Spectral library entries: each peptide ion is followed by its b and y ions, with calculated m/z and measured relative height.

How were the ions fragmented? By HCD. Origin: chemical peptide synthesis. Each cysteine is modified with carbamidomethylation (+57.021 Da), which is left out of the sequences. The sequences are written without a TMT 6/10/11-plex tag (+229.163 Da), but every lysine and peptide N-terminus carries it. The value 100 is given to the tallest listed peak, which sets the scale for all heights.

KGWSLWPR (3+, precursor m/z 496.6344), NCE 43
175.119;47 [y1]
272.172;43 [y2]
294.218;7 [b1²⁺]
322.728;11 [b2²⁺]
415.768;42 [b3²⁺]
458.251;13 [y3]
459.284;100 [b4²⁺]
515.826;18 [b5²⁺]
571.335;10 [y4]
587.428;4 [b1]
608.866;2 [b6²⁺]
658.367;17 [y5]
830.529;6 [b3]
901.468;21 [y7]
917.561;11 [b4]
1030.645;4 [b5]

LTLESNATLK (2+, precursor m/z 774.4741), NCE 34
343.254;100 [b1]
376.276;88 [y1]
444.302;61 [b2]
489.360;33 [y2]
557.386;33 [b3]
590.407;29 [y3]
661.445;20 [y4]
686.429;51 [b4]
773.461;17 [b5]
775.488;29 [y5]
862.520;39 [y6]
887.504;14 [b6]
958.541;14 [b7]
991.562;22 [y7]
1059.588;16 [b8]
1104.646;16 [y8]
1172.672;11 [b9]
1205.694;36 [y9]

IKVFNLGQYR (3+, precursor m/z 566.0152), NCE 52
175.119;100 [y1]
338.182;19 [y2]
343.254;60 [b1]
350.760;59 [b2²⁺]
400.294;55 [b3²⁺]
466.241;5 [y3]
473.828;38 [b4²⁺]
523.262;21 [y4]
530.850;56 [b5²⁺]
615.902;3 [b7²⁺]
636.346;13 [y5]
677.396;3 [y9²⁺]
700.512;6 [b2]
750.389;10 [y6]
897.458;7 [y7]
996.526;6 [y8]
1060.692;2 [b5]

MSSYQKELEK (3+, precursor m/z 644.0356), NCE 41
361.211;73 [b1]
376.276;100 [y1]
448.243;33 [b2]
505.318;44 [y2]
535.275;40 [b3]
552.855;16 [y5²⁺]
592.331;21 [b6²⁺]
616.884;13 [y6²⁺]
618.402;52 [y3]
656.852;43 [b7²⁺]
698.338;28 [b4]
713.394;21 [b8²⁺]
741.932;7 [y8²⁺]
747.445;43 [y4]
777.916;14 [b9²⁺]
785.448;25 [y9²⁺]
826.397;52 [b5]
1104.703;10 [y5]

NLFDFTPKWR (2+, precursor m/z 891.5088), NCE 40
175.119;28 [y1]
344.213;100 [b1]
361.198;10 [y2]
457.297;37 [b2]
532.316;8 [y6²⁺]
604.366;15 [b3]
711.413;5 [b8²⁺]
719.393;59 [b4]
804.453;3 [b9²⁺]
815.509;31 [y4]
866.461;15 [b5]
916.557;7 [y5]
967.509;14 [b6]
1063.625;67 [y6]
1178.652;14 [y7]
1325.720;16 [y8]
1421.819;4 [b8]
1438.804;8 [y9]

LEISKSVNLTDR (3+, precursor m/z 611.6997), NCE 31
175.119;60 [y1]
343.254;7 [b1]
472.297;13 [b2]
515.339;7 [b5²⁺]
558.855;7 [b6²⁺]
608.389;13 [b7²⁺]
624.859;7 [y9²⁺]
665.411;20 [b8²⁺]
681.401;13 [y10²⁺]
721.953;13 [b9²⁺]
745.922;20 [y11²⁺]
772.477;7 [b10²⁺]
829.990;100 [b11²⁺]

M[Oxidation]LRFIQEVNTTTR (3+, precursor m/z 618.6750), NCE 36
175.119;100 [y1]
276.167;15 [y2]
323.699;11 [b3²⁺]
377.206;20 [b1]
397.233;2 [b4²⁺]
453.775;5 [b5²⁺]
474.741;1 [y8²⁺]
478.262;22 [y4]
490.290;6 [b2]
517.805;9 [b6²⁺]
582.326;31 [b7²⁺]
592.305;68 [y5]
631.860;12 [b8²⁺]
682.868;28 [y11²⁺]
688.882;19 [b9²⁺]
691.373;70 [y6]
739.405;54 [b10²⁺]
789.929;6 [b11²⁺]
820.416;59 [y7]
840.453;4 [b12²⁺]
948.474;62 [y8]
1061.559;22 [y9]
1208.627;22 [y10]

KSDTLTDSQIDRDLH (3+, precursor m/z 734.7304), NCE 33
156.077;60 [y1]
269.161;15 [y2]
270.648;2 [y4²⁺]
294.218;4 [b1²⁺]
337.734;2 [b2²⁺]
384.188;3 [y3]
395.247;100 [b3²⁺]
445.771;19 [b4²⁺]
448.733;1 [y7²⁺]
492.249;6 [y8²⁺]
502.313;23 [b5²⁺]
540.289;19 [y4]
549.762;1 [y9²⁺]
552.837;13 [b6²⁺]
587.428;2 [b1]
600.286;3 [y10²⁺]
610.350;64 [b7²⁺]
653.866;11 [b8²⁺]
655.316;6 [y5]
717.896;15 [b9²⁺]
768.400;9 [y6]
774.438;7 [b10²⁺]
789.487;6 [b3]
831.951;16 [b11²⁺]
890.535;2 [b4]
896.458;4 [y7]
910.002;2 [b12²⁺]
967.515;32 [b13²⁺]
983.490;26 [y8]
1003.619;2 [b5]
1024.057;36 [b14²⁺]
1098.517;8 [y9]
1199.565;11 [y10]
1219.693;6 [b7]
1312.649;3 [y11]
1413.697;9 [y12]

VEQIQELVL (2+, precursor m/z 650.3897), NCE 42
132.102;2 [y1]
231.170;7 [y2]
329.239;12 [b1]
458.281;23 [b2]
586.340;100 [b3]
699.424;47 [b4]
827.482;27 [b5]
956.525;31 [b6]
1069.609;2 [b7]